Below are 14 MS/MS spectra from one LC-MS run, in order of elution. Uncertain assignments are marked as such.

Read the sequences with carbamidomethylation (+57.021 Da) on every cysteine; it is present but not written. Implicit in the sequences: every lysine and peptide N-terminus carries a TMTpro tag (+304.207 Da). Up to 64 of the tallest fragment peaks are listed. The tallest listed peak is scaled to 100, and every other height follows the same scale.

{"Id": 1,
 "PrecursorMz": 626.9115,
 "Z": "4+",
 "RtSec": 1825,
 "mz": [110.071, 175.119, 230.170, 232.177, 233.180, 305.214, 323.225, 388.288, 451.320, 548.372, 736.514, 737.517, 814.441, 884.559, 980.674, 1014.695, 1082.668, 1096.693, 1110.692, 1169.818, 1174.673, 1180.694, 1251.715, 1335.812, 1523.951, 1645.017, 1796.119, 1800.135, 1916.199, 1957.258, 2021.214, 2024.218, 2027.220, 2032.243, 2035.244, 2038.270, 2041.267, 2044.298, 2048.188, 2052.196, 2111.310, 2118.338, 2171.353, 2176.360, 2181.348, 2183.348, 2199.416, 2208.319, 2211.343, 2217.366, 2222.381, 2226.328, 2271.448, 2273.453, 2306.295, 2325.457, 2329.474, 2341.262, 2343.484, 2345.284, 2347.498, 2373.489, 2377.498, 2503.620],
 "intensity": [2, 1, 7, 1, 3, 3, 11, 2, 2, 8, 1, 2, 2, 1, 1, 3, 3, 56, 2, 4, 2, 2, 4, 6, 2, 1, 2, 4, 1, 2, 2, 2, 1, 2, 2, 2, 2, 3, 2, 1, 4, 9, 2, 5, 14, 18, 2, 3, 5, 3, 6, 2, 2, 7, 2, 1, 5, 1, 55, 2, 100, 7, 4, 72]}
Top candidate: KKPEEKPK (0.90)
Modified residues: only the fixed ones
Theoretical neutral mass: 2503.6169 Da
Share of listed intensity explained: 6%
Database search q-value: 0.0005
Residues whose order the peaks leave open: P3-E5
Peak identities: 548.37 [y2], 1335.81 [y6], 1169.82 [b2], 305.21 [intact tag], 451.32 [y1], 737.52 [b1], 1957.26 [b6], 884.56 [y7^2], 980.67 [y3]

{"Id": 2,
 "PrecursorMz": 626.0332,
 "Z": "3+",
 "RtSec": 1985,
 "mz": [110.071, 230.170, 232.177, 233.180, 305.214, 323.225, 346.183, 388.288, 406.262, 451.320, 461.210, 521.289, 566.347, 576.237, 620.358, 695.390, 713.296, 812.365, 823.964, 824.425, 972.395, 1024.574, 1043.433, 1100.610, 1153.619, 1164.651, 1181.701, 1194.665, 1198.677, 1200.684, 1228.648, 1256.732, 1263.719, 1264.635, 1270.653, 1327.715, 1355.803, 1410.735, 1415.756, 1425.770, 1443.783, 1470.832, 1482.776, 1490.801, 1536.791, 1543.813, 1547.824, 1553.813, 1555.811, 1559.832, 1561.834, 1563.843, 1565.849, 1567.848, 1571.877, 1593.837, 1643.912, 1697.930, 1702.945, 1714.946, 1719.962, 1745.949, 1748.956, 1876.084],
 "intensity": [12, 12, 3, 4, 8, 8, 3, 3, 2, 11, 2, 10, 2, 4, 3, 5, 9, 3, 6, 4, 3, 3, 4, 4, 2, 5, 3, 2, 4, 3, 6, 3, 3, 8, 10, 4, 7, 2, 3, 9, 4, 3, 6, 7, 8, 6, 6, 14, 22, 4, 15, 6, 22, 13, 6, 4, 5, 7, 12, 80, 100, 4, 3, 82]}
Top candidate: TDVKEEDK (0.90)
Modified residues: only the fixed ones
Theoretical neutral mass: 1875.0771 Da
Share of listed intensity explained: 24%
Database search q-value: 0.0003
Residues whose order the peaks leave open: none
Peak identities: 1876.08 [precursor], 451.32 [y1], 521.29 [b2], 1425.77 [b7], 305.21 [intact tag], 1355.80 [y6], 695.39 [y3], 824.43 [y4], 1470.83 [y7], 1181.70 [b5], 620.36 [b3], 1256.73 [y5], 566.35 [y2], 406.26 [b1]

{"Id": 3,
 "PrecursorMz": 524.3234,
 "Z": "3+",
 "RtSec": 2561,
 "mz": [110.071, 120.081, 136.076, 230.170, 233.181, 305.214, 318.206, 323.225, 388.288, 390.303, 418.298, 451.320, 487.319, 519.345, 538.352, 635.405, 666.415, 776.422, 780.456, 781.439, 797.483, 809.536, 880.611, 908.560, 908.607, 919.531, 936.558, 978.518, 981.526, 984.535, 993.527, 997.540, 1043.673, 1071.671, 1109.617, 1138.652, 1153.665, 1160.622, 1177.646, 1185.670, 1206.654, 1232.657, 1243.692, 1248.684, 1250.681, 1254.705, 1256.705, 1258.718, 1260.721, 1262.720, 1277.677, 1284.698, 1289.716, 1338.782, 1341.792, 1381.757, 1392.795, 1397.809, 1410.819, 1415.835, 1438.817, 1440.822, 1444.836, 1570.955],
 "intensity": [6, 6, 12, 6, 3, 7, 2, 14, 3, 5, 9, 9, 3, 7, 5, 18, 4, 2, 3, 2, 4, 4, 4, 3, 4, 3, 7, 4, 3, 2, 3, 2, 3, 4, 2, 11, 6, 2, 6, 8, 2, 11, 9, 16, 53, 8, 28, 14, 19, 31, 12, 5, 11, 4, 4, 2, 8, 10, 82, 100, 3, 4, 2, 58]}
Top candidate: ITFNRPSK (0.90)
Modified residues: only the fixed ones
Theoretical neutral mass: 1569.9488 Da
Share of listed intensity explained: 21%
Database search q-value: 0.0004
Residues whose order the peaks leave open: none
Peak identities: 1570.96 [precursor], 635.41 [y3], 451.32 [y1], 418.30 [b1], 305.21 [intact tag], 519.35 [b2], 936.56 [b5], 1153.67 [y7], 120.08 [immonium F], 538.35 [y2], 390.30 [a1], 666.42 [b3], 919.53 [b5-NH3], 780.46 [b4], 908.56 [a5], 318.21 [y3^2]

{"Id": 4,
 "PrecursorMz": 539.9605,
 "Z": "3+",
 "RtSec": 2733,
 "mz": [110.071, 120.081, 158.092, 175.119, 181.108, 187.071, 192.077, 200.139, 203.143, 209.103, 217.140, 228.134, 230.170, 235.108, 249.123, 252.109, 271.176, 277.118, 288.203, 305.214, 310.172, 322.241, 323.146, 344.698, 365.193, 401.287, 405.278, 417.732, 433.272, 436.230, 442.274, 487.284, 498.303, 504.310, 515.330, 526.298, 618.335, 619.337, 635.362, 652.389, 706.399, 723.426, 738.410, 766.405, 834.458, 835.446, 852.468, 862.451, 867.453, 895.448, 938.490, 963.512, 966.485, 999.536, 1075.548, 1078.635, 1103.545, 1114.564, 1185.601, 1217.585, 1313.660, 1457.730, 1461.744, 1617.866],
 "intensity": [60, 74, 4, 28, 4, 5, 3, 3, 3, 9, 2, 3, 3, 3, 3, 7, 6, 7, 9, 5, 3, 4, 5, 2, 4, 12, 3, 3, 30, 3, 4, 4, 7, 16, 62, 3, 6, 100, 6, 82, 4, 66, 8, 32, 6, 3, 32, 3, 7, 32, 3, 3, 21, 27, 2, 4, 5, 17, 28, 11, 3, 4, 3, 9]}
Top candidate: QADFEAHNILR (0.99)
Modified residues: only the fixed ones
Theoretical neutral mass: 1616.8595 Da
Share of listed intensity explained: 94%
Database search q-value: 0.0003
Protein: GMP synthase [glutamine-hydrolyzing] (Gmps, Q4V7C6)
Residues whose order the peaks leave open: none
Peak identities: 619.34 [b3], 652.39 [y5], 120.08 [immonium F], 723.43 [y6], 515.33 [y4], 110.07 [immonium H], 895.45 [b5], 766.41 [b4], 852.47 [y7], 433.27 [b1], 1185.60 [y10], 175.12 [y1], 999.54 [y8], 966.49 [b6], 1114.56 [y9], 504.31 [b2], 401.29 [y3], 1217.59 [b8], 1617.87 [precursor], 209.10 [internal AH], 288.20 [y2], 738.41 [a4], 498.30 [y4-NH3], 252.11 [internal HN], 867.45 [a5], 277.12 [internal FE], 271.18 [y2-NH3], 635.36 [y5-NH3], 834.46 [y7-H2O], 305.21 [intact tag], 187.07 [internal AD], 1103.55 [b7], 323.15 [internal AHN], 158.09 [y1-NH3], 365.19 [internal HNI], 181.11 [internal AH-CO], 487.28 [b2-NH3], 706.40 [y6-NH3], 228.13 [internal NI], 200.14 [internal NI-CO], 249.12 [internal FE-CO], 436.23 [internal AHNI], 835.45 [y7-NH3], 405.28 [a1], 938.49 [a6], 417.73 [y7-H2O^2], 1075.55 [a7]

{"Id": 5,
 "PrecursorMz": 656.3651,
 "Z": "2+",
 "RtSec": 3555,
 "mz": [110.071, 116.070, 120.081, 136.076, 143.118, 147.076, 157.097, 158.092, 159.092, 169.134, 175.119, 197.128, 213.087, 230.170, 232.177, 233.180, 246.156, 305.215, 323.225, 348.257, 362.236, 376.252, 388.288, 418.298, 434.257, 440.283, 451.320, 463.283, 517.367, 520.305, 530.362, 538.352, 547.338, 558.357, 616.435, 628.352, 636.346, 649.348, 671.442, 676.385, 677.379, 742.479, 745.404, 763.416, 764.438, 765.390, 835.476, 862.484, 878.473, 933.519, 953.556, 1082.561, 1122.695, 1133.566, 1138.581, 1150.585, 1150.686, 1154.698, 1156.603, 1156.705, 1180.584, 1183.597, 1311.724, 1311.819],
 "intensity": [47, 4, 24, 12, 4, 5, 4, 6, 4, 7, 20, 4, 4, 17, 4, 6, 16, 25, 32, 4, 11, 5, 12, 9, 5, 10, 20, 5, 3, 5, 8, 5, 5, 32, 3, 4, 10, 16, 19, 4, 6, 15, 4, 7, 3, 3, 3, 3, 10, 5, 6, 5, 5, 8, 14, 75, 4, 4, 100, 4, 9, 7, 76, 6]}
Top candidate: ELESVAGFR (0.90)
Modified residues: only the fixed ones
Theoretical neutral mass: 1310.7155 Da
Share of listed intensity explained: 25%
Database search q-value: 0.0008
Protein: Phosphatidylinositol-3,5-bisphosphate 3-phosphatase MTMR3 (Mtmr3, Q5PQT2)
Residues whose order the peaks leave open: G7-F8
Peak identities: 1311.72 [precursor], 305.22 [intact tag], 120.08 [immonium F], 175.12 [y1], 878.47 [y8], 636.35 [y6], 763.42 [b4], 158.09 [y1-NH3], 434.26 [b1], 547.34 [b2], 933.52 [b6], 676.39 [b3], 745.40 [b4-H2O], 862.48 [b5], 765.39 [y7]

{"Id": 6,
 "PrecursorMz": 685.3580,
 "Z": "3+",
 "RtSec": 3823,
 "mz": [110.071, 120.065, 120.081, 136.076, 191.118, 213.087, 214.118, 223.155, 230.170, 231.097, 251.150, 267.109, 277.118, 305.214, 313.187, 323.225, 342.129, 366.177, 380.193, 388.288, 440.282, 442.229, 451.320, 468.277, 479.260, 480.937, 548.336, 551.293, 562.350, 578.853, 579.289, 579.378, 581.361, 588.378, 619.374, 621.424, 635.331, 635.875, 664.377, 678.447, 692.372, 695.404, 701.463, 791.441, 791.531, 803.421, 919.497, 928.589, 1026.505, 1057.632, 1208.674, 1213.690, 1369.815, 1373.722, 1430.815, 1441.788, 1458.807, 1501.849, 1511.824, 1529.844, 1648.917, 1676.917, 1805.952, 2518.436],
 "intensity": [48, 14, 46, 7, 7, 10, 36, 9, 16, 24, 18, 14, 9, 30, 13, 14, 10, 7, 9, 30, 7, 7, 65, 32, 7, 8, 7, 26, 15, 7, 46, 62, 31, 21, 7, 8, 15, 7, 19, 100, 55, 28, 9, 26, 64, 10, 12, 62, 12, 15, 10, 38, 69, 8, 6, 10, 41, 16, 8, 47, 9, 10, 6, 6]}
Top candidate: YLNTDDKAFEET (0.99)
Modified residues: only the fixed ones
Theoretical neutral mass: 2053.0501 Da
Share of listed intensity explained: 27%
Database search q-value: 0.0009
Protein: N-acyl-phosphatidylethanolamine-hydrolyzing phospholipase D (Napepld, Q769K2)
Residues whose order the peaks leave open: T4-D6
Peak identities: 1529.84 [b8], 120.08 [immonium F], 1458.81 [b7], 468.28 [b1], 581.36 [b2], 305.21 [intact tag], 695.40 [b3], 231.10 [y2-H2O], 1501.85 [a8], 120.07 [y1], 1026.51 [b6], 1676.92 [b9], 1441.79 [b7-NH3], 1648.92 [a9], 1511.82 [b8-H2O], 136.08 [immonium Y], 440.28 [a1], 619.37 [internal DKA], 1805.95 [b10], 1430.82 [a7]

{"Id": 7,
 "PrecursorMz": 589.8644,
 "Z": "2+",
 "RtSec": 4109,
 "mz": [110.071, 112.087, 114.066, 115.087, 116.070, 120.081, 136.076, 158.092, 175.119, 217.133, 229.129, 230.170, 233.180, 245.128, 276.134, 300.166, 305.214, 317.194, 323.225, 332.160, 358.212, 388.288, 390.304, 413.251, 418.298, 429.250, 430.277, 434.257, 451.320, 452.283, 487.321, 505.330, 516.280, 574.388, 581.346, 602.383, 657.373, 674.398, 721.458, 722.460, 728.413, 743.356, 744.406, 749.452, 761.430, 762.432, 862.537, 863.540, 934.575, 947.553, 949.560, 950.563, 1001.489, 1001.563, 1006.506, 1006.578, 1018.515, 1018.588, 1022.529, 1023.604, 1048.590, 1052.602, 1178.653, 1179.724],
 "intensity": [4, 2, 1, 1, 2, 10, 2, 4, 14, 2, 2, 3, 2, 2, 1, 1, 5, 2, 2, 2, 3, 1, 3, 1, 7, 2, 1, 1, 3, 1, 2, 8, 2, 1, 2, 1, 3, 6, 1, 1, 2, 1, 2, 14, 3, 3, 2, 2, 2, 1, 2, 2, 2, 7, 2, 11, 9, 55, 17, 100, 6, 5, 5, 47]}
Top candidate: LSPFLAAR (0.99)
Modified residues: only the fixed ones
Theoretical neutral mass: 1177.7144 Da
Share of listed intensity explained: 25%
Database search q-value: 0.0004
Protein: TBC1 domain family member 24 (Tbc1d24, A0A0G2K5B0)
Residues whose order the peaks leave open: none
Peak identities: 175.12 [y1], 749.45 [b4], 120.08 [immonium F], 505.33 [b2], 418.30 [b1], 674.40 [y6], 305.21 [intact tag], 158.09 [y1-NH3], 358.21 [internal PFL], 761.43 [y7], 390.30 [a1], 657.37 [y6-NH3], 487.32 [b2-H2O], 317.19 [y3], 581.35 [precursor-NH3^2], 429.25 [internal PFLA], 332.16 [internal SPF], 112.09 [immonium R-NH3], 863.54 [b5+i], 744.41 [y7-NH3], 862.54 [b5], 229.13 [y2-NH3], 602.38 [b3], 574.39 [a3], 430.28 [y4], 300.17 [y3-NH3], 721.46 [a4], 413.25 [y4-NH3]

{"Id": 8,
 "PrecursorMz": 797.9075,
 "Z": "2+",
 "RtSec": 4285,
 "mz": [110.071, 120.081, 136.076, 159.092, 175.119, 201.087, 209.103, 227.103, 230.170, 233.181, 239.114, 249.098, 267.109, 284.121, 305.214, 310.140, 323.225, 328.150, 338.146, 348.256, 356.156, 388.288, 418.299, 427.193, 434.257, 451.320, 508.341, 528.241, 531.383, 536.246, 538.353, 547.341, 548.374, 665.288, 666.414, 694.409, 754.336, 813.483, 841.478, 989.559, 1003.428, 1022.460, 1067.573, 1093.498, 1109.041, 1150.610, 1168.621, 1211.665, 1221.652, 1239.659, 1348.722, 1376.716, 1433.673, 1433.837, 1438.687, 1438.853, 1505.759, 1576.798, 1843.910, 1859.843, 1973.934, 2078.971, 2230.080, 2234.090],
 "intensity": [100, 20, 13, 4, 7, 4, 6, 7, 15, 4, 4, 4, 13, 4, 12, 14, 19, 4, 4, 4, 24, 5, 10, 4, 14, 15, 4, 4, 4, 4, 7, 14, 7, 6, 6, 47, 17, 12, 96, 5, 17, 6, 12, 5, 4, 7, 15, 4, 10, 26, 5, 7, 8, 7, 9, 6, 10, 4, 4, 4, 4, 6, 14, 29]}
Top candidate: ELFFPETAHEA (0.99)
Modified residues: only the fixed ones
Theoretical neutral mass: 1593.8000 Da
Share of listed intensity explained: 68%
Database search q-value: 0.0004
Protein: Phosphomannomutase (Pmm1, A6HT35)
Residues whose order the peaks leave open: P5-E6
Peak identities: 110.07 [immonium H], 841.48 [b4], 694.41 [b3], 1239.66 [b8], 356.16 [y3], 120.08 [immonium F], 754.34 [y7], 1168.62 [b7], 547.34 [b2], 310.14 [internal PET-H2O], 434.26 [b1], 267.11 [internal HE], 305.21 [intact tag], 1067.57 [b6], 813.48 [a4], 1505.76 [b10], 1221.65 [b8-H2O], 1376.72 [b9], 227.10 [internal PE], 1150.61 [b7-H2O], 209.10 [internal AH], 665.29 [internal PETAHE], 666.41 [a3], 1348.72 [a9], 328.15 [internal PET], 528.24 [y5], 249.10 [internal HE-H2O], 239.11 [internal HE-CO], 427.19 [y4], 338.15 [y3-H2O], 536.25 [internal PETAH], 1211.67 [a8], 201.09 [y2-H2O]

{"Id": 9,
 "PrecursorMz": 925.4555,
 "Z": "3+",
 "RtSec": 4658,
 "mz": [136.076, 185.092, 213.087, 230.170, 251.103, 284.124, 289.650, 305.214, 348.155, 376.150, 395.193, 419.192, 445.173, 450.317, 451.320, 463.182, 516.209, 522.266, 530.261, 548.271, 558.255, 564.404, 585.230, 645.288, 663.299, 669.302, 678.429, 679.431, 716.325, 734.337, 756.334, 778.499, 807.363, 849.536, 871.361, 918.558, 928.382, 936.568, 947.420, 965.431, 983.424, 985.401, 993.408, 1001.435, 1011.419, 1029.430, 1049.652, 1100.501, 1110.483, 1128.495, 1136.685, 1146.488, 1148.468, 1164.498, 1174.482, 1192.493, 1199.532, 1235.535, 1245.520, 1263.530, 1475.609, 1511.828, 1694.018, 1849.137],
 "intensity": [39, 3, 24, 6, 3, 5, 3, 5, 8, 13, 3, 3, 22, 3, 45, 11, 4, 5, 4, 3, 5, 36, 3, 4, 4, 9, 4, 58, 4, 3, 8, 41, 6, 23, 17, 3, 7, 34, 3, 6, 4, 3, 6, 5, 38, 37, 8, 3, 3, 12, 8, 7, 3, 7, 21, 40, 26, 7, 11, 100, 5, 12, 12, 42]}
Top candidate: GCM(+15.99)SDGTYAPDYSLSAVDLK (0.99)
Modified residues: oxidation on M3
Theoretical neutral mass: 2773.3436 Da
Share of listed intensity explained: 81%
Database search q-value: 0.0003
Residues whose order the peaks leave open: G1-C2, P10-D11
Peak identities: 1263.53 [b9], 679.43 [y3], 451.32 [y1], 778.50 [y4], 1192.49 [b8], 136.08 [immonium Y], 1011.42 [b7-H2O], 1029.43 [b7], 564.40 [y2], 936.57 [y6], 1199.53 [b9-CH4SO], 213.09 [internal PD], 849.54 [y5], 1174.48 [b8-H2O], 871.36 [b5], 376.15 [internal PDY], 1128.50 [b8-CH4SO], 1511.83 [y11], 1245.52 [b9-H2O], 463.18 [internal PDYS], 669.30 [b3], 1136.69 [y8], 1049.65 [y7], 756.33 [b4], 1235.54 [a9], 928.38 [b6], 1164.50 [a8], 965.43 [b7-CH4SO], 807.36 [b5-CH4SO], 1475.61 [b11], 1001.44 [a7], 522.27 [b2], 305.21 [intact tag], 284.12 [internal APD], 663.30 [internal PDYSLS], 185.09 [internal PD-CO], 251.10 [internal YS], 918.56 [y6-H2O]

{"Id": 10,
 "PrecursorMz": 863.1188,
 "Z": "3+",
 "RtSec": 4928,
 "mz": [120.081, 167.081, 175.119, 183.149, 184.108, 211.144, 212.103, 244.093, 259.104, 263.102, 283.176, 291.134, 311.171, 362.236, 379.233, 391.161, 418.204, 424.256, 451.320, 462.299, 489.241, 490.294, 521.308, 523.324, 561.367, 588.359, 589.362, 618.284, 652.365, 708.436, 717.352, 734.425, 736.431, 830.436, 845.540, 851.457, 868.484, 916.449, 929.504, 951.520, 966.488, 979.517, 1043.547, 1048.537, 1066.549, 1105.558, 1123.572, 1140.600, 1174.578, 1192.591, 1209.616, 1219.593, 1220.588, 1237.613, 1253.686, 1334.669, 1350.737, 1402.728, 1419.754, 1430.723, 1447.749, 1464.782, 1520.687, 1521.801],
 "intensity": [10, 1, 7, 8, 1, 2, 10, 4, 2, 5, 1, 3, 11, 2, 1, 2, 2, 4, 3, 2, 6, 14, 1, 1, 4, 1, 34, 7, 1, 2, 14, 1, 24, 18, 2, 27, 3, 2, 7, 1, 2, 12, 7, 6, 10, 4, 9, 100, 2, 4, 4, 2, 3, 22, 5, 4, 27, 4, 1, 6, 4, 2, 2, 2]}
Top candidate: GQVFDQSGNPLPNVIVEAQDR (0.99)
Modified residues: only the fixed ones
Theoretical neutral mass: 2586.3363 Da
Share of listed intensity explained: 94%
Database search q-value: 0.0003
Protein: Carboxypeptidase M (Cpm, A6IGT0)
Residues whose order the peaks leave open: Q19-D20
Peak identities: 1140.60 [y10], 589.36 [b3], 851.46 [b5], 1350.74 [y12], 736.43 [b4], 1237.61 [b9], 830.44 [y7], 717.35 [y6], 490.29 [b2], 979.52 [b6], 311.17 [internal PNV], 212.10 [internal NP], 1066.55 [b7], 120.08 [immonium F], 1123.57 [b8], 183.15 [internal PL-CO], 929.50 [y8], 175.12 [y1], 618.28 [y5], 1043.55 [y9], 489.24 [y4], 1048.54 [b7-H2O], 1430.72 [b11-NH3], 1253.69 [y11], 263.10 [internal FD], 1105.56 [b8-H2O], 424.26 [internal LPNV], 1447.75 [b11], 561.37 [a3], 1334.67 [b10], 1209.62 [a9], 244.09 [internal DQ], 1220.59 [b9-NH3], 391.16 [internal FDQ], 708.44 [a4], 1219.59 [b9-H2O], 362.24 [b1], 259.10 [internal SGN], 211.14 [internal PL], 1521.80 [y14], 418.20 [y3], 1464.78 [y13], 462.30 [a2], 523.32 [internal PNVIV], 951.52 [a6], 1419.75 [a11], 521.31 [internal PLPNV], 652.37 [internal PNVIVE], 184.11 [internal NP-CO]

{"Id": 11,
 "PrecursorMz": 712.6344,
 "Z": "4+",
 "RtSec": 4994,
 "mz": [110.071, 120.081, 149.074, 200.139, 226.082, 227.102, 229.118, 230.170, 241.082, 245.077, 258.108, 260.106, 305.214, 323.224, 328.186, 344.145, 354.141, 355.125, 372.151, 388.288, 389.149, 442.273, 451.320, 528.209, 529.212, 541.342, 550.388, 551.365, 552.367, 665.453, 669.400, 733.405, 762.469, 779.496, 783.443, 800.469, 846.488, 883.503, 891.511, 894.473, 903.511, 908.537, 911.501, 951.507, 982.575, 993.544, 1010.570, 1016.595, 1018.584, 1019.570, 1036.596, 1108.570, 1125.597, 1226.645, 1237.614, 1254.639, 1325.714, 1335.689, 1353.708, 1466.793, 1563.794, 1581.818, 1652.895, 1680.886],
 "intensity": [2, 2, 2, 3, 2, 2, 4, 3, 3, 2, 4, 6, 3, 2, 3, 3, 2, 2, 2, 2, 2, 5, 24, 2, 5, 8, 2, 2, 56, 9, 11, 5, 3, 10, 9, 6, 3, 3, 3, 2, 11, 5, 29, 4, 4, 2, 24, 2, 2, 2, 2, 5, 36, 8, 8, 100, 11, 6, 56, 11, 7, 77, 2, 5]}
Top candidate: HVQNQVDEVIDVMQENITK (0.99)
Modified residues: only the fixed ones
Theoretical neutral mass: 2846.5093 Da
Share of listed intensity explained: 90%
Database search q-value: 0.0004
Protein: Vesicle-associated membrane protein 4 (Vamp4, A0ABK0M2V9)
Residues whose order the peaks leave open: none
Peak identities: 1254.64 [b8], 1581.82 [b11], 1353.71 [b9], 552.37 [y2], 1125.60 [b7], 911.50 [b5], 1010.57 [b6], 451.32 [y1], 669.40 [b3], 1466.79 [b10], 1325.71 [a9], 779.50 [y4], 783.44 [b4], 665.45 [y3], 1226.65 [a8], 541.34 [b2], 1237.61 [b8-NH3], 1563.79 [b11-H2O], 1335.69 [b9-H2O], 260.11 [internal MQ], 442.27 [b1], 908.54 [y5], 1108.57 [b7-NH3], 1680.89 [b12], 258.11 [internal QE], 982.58 [a6], 229.12 [internal EV], 883.50 [a5], 328.19 [internal VID], 891.51 [y5-NH3], 344.15 [internal VDE], 305.21 [intact tag], 762.47 [y4-NH3], 894.47 [b5-NH3], 1019.57 [y6-NH3], 245.08 [internal DE], 354.14 [internal QEN-H2O], 389.15 [internal MQE], 372.15 [internal QEN], 993.54 [b6-NH3], 1018.58 [y6-H2O], 1036.60 [y6], 1652.90 [a12], 110.07 [immonium H]

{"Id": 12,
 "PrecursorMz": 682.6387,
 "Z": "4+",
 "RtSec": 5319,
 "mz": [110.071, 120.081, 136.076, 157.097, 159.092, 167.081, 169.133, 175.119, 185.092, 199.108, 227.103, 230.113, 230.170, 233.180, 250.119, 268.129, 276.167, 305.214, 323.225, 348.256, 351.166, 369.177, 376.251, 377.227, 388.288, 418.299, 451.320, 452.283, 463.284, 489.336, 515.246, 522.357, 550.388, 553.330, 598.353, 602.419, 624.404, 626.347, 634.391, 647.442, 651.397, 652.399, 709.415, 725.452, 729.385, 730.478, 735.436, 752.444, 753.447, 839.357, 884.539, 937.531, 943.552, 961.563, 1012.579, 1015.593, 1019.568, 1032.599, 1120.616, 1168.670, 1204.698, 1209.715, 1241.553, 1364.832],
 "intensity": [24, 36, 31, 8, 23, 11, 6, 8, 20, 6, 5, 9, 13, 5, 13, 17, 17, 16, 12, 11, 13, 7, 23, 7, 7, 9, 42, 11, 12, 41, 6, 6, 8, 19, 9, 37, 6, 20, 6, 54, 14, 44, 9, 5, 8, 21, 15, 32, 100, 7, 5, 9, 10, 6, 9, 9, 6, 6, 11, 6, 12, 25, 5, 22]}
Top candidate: AIIQSGSALSSWAVNYQPVK (0.90)
Modified residues: only the fixed ones
Theoretical neutral mass: 2726.5252 Da
Share of listed intensity explained: 32%
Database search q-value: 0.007
Protein: Neuroligin-3 (Nlgn3, Q62889)
Residues whose order the peaks leave open: S5-S7, L9-Q17
Peak identities: 647.44 [y3], 451.32 [y1], 489.34 [b2], 602.42 [b3], 136.08 [immonium Y], 159.09 [immonium W], 376.25 [b1], 730.48 [b4], 305.21 [intact tag], 348.26 [a1], 943.55 [b7-H2O], 550.39 [y2], 1032.60 [b8], 961.56 [b7]

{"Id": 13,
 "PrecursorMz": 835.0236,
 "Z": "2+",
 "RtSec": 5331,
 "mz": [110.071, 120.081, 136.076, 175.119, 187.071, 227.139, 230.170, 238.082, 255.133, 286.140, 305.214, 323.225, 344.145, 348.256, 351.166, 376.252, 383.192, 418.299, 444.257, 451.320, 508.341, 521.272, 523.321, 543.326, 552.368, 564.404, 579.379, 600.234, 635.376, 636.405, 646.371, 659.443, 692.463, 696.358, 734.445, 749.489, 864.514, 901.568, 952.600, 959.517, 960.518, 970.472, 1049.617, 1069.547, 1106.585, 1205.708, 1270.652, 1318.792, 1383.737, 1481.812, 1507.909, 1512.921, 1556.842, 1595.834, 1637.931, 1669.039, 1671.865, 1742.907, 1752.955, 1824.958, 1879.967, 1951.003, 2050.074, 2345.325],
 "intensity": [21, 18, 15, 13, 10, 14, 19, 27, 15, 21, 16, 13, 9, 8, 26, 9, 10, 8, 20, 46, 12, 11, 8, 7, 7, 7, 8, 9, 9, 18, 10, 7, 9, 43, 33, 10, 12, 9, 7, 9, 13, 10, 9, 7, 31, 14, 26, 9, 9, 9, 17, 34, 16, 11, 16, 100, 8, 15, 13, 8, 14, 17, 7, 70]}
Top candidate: GELLSSLLTK (0.75)
Peak identities: 1669.04 [precursor], 451.32 [y1], 305.21 [intact tag], 952.60 [y6], 552.37 [y2]

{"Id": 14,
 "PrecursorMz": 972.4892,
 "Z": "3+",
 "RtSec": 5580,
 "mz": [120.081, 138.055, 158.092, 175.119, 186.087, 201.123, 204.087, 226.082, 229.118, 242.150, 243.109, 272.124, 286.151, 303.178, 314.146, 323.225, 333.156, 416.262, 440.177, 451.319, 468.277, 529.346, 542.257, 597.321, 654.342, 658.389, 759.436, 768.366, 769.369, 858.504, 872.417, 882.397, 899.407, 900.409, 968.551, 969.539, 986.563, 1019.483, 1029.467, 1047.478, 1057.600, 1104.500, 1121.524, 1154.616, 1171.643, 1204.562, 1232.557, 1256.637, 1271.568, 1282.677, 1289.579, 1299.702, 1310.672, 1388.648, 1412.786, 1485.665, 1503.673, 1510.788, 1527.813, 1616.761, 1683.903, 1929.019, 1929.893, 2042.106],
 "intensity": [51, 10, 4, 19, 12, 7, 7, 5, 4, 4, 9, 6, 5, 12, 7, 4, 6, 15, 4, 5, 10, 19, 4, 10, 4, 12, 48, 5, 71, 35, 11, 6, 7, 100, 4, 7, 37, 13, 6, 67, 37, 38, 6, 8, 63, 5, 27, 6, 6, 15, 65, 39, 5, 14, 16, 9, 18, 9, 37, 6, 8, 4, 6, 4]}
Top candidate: YEGDMFGQGVDLQNAQVTELLQR (0.99)
Modified residues: only the fixed ones
Theoretical neutral mass: 2914.4456 Da
Share of listed intensity explained: 93%
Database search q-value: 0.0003
Residues whose order the peaks leave open: none
Peak identities: 900.41 [b5], 769.37 [b4], 1047.48 [b6], 1289.58 [b9], 1171.64 [y10], 120.08 [immonium F], 759.44 [y6], 1299.70 [y11], 1104.50 [b7], 986.56 [y8], 1527.81 [y13], 1057.60 [y9], 858.50 [y7], 1232.56 [b8], 175.12 [y1], 529.35 [y4], 1503.67 [b11], 1412.79 [y12], 1282.68 [y11-NH3], 416.26 [y3], 1388.65 [b10], 1019.48 [a6], 303.18 [y2], 186.09 [internal GQ], 658.39 [y5], 872.42 [a5], 597.32 [b2], 468.28 [b1], 243.11 [internal QN], 1485.67 [b11-H2O], 1510.79 [y13-NH3], 1154.62 [y10-NH3], 1683.90 [y15], 201.12 [internal VT], 314.15 [internal QNA], 969.54 [y8-NH3], 272.12 [internal GVD], 882.40 [b5-H2O], 1929.89 [b15], 1029.47 [b6-H2O], 1271.57 [b9-H2O], 1616.76 [b12], 333.16 [internal FGQ], 286.15 [y2-NH3], 1204.56 [a8], 158.09 [y1-NH3], 242.15 [internal LQ], 968.55 [y8-H2O], 654.34 [b3], 229.12 [internal DL]

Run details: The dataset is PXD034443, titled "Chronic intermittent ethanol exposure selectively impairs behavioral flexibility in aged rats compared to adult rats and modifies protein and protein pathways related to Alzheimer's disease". The biological material was derived from Rattus norvegicus. Sample conditions: material: hippocampus; time: young adult (8 weeks old at start); tmt mix: ethanol gavage and water gavage rats; fraction: 20. The protease here was trypsin. Data acquired on Q Exactive HF.